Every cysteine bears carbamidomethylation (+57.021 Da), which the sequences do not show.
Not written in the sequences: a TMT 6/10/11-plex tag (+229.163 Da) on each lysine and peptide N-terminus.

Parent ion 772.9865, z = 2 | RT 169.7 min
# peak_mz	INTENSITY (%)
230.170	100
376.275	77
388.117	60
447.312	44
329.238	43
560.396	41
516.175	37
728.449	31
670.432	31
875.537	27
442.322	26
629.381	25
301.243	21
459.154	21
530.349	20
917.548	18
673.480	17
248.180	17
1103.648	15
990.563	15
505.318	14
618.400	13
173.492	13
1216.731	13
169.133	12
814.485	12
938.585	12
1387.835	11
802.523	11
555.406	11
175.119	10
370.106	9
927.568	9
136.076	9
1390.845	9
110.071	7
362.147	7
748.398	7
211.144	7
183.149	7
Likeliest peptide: VILDGSILEK
Reliability: 99%
Other possibilities: none in contention
Formula: C65[13C]8H127N13[15N]2O20; Observed mass: 1543.958 Da; Residues whose order the peaks leave open: G5-S6
Assignments:
230.170,tag ion
301.243,a1
329.238,b1
376.275,y1
442.322,b2
505.318,y2
555.406,b3
618.400,y3
670.432,b4
814.485,b6
875.537,y6
927.568,b7
990.563,y7
1103.648,y8
1216.731,y9

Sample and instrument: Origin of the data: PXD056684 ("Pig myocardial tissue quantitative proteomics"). Source species: Sus scrofa domesticus. Conditions of this sample: strain: Large White; material: myocardial tissue. The proteins had been digested by trypsin. Instrument: Orbitrap Fusion, HCD.